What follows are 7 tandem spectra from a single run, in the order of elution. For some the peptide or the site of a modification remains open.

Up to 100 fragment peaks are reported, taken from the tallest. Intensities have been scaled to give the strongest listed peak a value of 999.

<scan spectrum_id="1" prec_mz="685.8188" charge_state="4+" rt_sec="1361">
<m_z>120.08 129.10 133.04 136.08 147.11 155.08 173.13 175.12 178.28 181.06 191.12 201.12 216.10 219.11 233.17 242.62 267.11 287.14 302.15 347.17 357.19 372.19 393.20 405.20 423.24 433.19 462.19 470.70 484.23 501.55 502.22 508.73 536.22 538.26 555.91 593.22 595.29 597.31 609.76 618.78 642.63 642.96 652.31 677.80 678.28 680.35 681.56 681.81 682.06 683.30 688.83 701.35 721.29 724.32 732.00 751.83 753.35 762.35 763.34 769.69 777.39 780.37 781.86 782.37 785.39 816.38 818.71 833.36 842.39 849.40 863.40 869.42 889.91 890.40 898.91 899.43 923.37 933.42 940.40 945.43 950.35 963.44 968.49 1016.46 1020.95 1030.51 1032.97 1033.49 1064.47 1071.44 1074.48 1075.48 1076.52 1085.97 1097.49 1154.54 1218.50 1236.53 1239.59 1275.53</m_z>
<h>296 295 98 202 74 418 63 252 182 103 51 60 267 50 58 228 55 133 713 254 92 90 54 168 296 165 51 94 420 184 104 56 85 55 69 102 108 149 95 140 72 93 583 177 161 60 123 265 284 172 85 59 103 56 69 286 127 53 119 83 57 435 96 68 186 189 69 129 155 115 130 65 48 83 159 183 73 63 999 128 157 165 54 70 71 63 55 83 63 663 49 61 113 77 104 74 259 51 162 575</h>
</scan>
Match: SQAFIEMETREDAMAMVDHC[Carbamidomethyl]LKK - fairly confident
Order taken from the database: S1-Q2, M7-A15, M16-K22
What each peak is: imm(F) 120.08; y(1)-H2O 129.10; parent-NH3⁴⁺ iso2 682.06; b(2) 216.10; parent-NH3⁴⁺ iso1 681.81; y(21)³⁺ 842.39; b(3) 287.14; parent-NH3⁴⁺ 681.56; y(18)²⁺ 1097.49; imm(C(cam)) 133.04; y(19)³⁺ 769.69; y(1) 147.11; y(18)³⁺ 732.00; y(20)³⁺ 818.71; y(8) 1030.51; y(17)²⁺ 1032.97

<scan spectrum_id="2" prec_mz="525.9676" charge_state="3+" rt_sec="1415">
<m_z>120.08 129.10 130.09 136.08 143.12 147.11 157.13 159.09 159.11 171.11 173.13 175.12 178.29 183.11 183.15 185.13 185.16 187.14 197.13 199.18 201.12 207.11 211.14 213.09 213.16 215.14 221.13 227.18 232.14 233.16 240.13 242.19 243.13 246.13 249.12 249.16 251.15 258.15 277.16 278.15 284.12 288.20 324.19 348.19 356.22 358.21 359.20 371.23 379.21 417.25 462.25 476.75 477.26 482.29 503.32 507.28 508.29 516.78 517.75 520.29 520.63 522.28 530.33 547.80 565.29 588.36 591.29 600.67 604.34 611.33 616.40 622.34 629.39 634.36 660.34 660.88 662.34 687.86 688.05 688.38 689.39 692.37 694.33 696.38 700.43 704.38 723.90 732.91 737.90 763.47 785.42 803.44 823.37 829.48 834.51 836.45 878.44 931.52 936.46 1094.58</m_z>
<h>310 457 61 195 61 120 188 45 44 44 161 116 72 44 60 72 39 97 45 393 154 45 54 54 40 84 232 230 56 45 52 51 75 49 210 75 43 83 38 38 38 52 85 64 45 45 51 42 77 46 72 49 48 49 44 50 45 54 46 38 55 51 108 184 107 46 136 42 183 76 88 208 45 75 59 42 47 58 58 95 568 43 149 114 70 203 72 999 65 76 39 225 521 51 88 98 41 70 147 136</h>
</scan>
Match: ALKDWQAFLDLKK - fairly confident
Order taken from the database: A1-L2, K3-Q6, D10-K12
What each peak is: y(1)-H2O 129.10; imm(F) 120.08; a(2) 157.13; y(1) 147.11; y(11)²⁺ 696.38; y(7) 834.51; y(5) 616.40; y(6) 763.47; b(2) 185.13; y(1)-NH3 130.09; parent-NH3³⁺ iso1 520.63; imm(W) 159.09; y(4) 503.32; parent-NH3³⁺ 520.29
Likely also present: ISGLIYEETRGVLK (3+), giving b(2) 201.12; b(3) 258.15; b(4) 371.23; y(8) 931.52; y(9) 1094.58

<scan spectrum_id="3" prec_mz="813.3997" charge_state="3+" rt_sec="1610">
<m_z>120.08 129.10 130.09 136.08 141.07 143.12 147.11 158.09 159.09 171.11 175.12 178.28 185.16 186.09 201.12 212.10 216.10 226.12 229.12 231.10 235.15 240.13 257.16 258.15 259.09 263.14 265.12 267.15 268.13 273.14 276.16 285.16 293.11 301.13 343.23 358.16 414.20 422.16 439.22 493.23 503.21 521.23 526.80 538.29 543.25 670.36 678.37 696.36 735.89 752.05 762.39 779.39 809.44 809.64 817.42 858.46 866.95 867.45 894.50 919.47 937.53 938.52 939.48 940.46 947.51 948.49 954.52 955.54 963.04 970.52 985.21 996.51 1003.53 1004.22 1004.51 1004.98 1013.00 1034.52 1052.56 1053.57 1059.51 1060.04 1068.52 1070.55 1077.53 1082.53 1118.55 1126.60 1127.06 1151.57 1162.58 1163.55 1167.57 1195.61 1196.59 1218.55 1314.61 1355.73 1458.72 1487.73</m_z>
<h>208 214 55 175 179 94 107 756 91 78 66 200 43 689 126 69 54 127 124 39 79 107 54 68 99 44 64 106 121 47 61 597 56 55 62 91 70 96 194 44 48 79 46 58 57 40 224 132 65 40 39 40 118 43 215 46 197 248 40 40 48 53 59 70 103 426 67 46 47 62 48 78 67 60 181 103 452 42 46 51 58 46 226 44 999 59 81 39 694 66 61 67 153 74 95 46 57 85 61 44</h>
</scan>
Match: NAVEEYVYDFRDKLGTVYEK - confident
Order taken from the database: F10-R11, G15-T16
What each peak is: y(17)²⁺ 1077.53; a(2) 158.09; y(18)²⁺ 1127.06; b(2) 186.09; b(3) 285.16; y(16)²⁺ 1013.00; y(15)²⁺ 948.49; y(14)²⁺ iso1 867.45; y(17)-H2O²⁺ 1068.52; y(11)²⁺ 678.37; y(13)²⁺ 817.42; y(1)-H2O 129.10; imm(F) 120.08; y(14)²⁺ 866.95; y(3) 439.22; imm(Y) 136.08; y(6) 696.36; int TV 201.12; int VE 229.12; b(3)-NH3 268.13; y(7) 809.44; y(1) 147.11; b(3)-H2O 267.15; int EE 259.09; int EEY 422.16; int AV-CO 143.12; int VEE 358.16; y(11) 1355.73; y(18)-NH3²⁺ 1118.55; int YV-CO 235.15; int VEEY 521.23; int AV 171.11; b(4) 414.20; y(2)-H2O 258.15; y(12)²⁺ 735.89; int EY-CO 265.12; y(2) 276.16; y(19)²⁺ 1162.58; y(15)-H2O²⁺ 939.48; y(4) 538.29; b(5) 543.25; int EY 293.11; y(1)-NH3 130.09; a(3) 257.16; y(9) iso1 1053.57; y(8) 937.53; y(9) 1052.56; int YV 263.14; int TVYE 493.23; int EE-CO 231.10

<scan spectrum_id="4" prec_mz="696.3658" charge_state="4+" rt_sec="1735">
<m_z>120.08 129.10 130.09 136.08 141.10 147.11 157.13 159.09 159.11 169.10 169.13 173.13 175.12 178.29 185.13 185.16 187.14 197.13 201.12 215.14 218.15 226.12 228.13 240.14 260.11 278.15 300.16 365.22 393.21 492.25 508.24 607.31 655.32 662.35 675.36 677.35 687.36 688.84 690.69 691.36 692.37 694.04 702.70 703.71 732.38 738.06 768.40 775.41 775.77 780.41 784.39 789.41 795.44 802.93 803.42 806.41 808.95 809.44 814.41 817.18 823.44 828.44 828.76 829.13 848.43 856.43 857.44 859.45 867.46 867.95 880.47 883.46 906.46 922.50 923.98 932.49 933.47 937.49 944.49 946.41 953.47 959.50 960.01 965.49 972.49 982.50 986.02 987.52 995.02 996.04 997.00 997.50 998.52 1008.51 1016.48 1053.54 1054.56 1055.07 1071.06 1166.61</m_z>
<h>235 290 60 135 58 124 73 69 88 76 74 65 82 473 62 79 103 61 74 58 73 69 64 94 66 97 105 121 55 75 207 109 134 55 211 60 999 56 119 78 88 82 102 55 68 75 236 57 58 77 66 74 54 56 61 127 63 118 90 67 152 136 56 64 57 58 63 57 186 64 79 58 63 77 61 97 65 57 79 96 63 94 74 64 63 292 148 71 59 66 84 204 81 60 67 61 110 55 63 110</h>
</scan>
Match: TIRGFEALIEREWLQAGHPFQQR - tentative
What each peak is: imm(F) 120.08; y(5) 675.36; b(17)²⁺ 986.02; b(18)²⁺ 1054.56; a(2) 187.14; y(1) 175.12; imm(W) 159.09; b(2)-H2O 197.13; b(2) 215.14; b(7) 775.41

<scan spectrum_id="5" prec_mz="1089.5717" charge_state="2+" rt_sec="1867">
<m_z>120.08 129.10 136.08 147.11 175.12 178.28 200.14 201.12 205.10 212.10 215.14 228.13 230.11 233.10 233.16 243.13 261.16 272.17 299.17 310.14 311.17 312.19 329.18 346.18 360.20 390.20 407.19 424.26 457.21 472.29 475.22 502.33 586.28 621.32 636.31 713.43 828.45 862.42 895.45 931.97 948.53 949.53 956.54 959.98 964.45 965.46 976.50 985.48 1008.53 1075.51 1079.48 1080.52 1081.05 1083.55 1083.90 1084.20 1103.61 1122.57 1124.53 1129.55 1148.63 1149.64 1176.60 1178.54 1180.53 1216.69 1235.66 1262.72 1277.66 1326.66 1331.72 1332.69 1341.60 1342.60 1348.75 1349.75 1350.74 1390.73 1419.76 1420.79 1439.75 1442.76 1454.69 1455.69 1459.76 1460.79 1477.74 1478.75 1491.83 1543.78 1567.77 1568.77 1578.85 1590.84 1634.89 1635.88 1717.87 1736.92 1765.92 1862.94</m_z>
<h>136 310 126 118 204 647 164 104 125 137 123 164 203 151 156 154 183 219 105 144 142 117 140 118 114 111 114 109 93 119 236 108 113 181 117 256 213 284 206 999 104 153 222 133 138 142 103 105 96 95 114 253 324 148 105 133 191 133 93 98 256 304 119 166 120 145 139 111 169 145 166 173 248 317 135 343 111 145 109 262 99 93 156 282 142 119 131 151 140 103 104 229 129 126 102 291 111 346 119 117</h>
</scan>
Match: TMLELLNQLDGFEATKNIK - fairly confident
Order taken from the database: T1-M2, L6-Q8, D10-T15, K16-N17
What each peak is: y(1)-H2O 129.10; b(4) 475.22; b(2) 233.10; y(13)-H2O 1459.76; y(11) 1235.66; imm(F) 120.08; b(17)²⁺ 959.98; y(10) 1122.57; y(14) 1590.84; a(2) 205.10; b(3) 346.18; y(1) 147.11; y(4) 502.33; b(4)-H2O 457.21
Likely also present: QVTITGSAASISLAQYLINAR (2+), giving y(1) 175.12; b(2) 228.13; b(3) 329.18; y(3) 360.20; y(12) 1348.75; y(16) 1634.89

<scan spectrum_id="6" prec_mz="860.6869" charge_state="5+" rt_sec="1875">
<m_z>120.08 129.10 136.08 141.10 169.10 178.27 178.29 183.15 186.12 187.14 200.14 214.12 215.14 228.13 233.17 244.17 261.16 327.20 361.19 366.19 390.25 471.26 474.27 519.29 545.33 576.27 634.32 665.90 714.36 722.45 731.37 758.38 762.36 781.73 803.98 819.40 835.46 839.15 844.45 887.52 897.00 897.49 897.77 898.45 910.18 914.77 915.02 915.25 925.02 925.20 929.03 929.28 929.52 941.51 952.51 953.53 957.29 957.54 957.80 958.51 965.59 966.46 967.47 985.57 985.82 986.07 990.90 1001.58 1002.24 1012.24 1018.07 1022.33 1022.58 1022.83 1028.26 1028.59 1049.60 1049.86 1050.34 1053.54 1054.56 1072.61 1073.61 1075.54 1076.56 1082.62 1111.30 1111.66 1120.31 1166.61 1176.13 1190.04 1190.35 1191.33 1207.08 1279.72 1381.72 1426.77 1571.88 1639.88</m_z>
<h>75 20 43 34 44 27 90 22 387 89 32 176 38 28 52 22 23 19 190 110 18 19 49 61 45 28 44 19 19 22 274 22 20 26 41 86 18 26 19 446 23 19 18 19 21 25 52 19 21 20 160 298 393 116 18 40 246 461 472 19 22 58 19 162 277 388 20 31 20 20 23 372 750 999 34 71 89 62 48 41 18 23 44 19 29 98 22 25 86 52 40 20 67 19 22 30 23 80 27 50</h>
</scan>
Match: NVFIIGATNRPDIIDPAILRPGRLDQLIYIPLPDEKSR - fairly confident
Order taken from the database: N1-V2, I5-D15, P16-D25, Q26-I28, K36-R38
What each peak is: y(23)³⁺ 887.52; a(2) 186.12; y(6) 731.37; b(3) 361.19; b(2) 214.12; y(8) 941.51; y(6)²⁺ 366.19; b(29)³⁺ 1082.62; b(30)³⁺ 1120.31; imm(F) 120.08; b(28)³⁺ iso1 1028.59; b(32)³⁺ 1190.35; y(4) 519.29; b(15) 1639.88; b(4) 474.27; y(5) 634.32; imm(Y) 136.08; b(28)³⁺ 1028.26; y(13) 1571.88; b(25)³⁺ 910.18; y(7) 844.45; y(6)-NH3 714.36; y(8)²⁺ 471.26; b(18)-NH3²⁺ 952.51; y(3) 390.25

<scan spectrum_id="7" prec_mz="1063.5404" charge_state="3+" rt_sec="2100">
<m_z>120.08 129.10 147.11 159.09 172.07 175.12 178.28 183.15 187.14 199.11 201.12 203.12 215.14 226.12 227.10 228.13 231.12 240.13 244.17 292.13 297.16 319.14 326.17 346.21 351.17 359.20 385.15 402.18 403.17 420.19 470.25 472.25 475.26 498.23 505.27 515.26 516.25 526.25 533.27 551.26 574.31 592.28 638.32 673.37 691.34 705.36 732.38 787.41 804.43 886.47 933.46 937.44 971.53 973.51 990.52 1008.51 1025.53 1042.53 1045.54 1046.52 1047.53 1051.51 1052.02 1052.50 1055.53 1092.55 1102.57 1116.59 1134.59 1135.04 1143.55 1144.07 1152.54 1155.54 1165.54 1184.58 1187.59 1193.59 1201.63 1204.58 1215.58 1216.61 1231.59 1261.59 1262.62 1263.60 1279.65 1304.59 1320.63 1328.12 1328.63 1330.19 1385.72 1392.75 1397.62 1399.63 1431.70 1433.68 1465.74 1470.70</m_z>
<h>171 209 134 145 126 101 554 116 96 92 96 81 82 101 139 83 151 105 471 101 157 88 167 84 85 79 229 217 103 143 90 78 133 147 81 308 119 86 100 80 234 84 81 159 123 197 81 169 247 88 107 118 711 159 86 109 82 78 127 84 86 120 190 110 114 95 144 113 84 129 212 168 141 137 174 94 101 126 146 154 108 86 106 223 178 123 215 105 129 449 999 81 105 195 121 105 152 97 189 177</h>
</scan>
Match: VMVLDFVVPSPQGTTWGLGGTC[Carbamidomethyl]VNVGC[Carbamidomethyl]IPK - confident
Order taken from the database: V1-M2, V3-F6, P9-S10, P11-W16, G17-L18, G20-T21, G26-I28
What each peak is: y(2) 244.17; b(7) 804.43; y(5) 574.31; y(12) 1261.59; y(22)²⁺ 1143.55; y(1)-H2O 129.10; b(6) 705.36; y(20)²⁺ iso1 1052.02; imm(F) 120.08; y(7) 787.41; y(6) 673.37; y(11) 1204.58; y(14) 1431.70; b(2) 231.12; imm(W) 159.09; y(1) 147.11; int VLDF 475.26; y(22)-NH3²⁺ 1135.04; y(20)²⁺ 1051.51; y(23)-NH3²⁺ 1184.58; y(8) 886.47; int FVV 346.21; y(9) 1046.52; int GLG 228.13; a(2) 203.12

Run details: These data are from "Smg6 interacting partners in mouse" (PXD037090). The origin of the sample is Mus musculus. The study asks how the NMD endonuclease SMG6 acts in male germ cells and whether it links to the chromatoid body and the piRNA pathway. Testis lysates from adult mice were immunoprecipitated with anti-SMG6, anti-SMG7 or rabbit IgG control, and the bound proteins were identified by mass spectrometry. Digested with trypsin. How were the spectra acquired? On LTQ Orbitrap Elite, using HCD.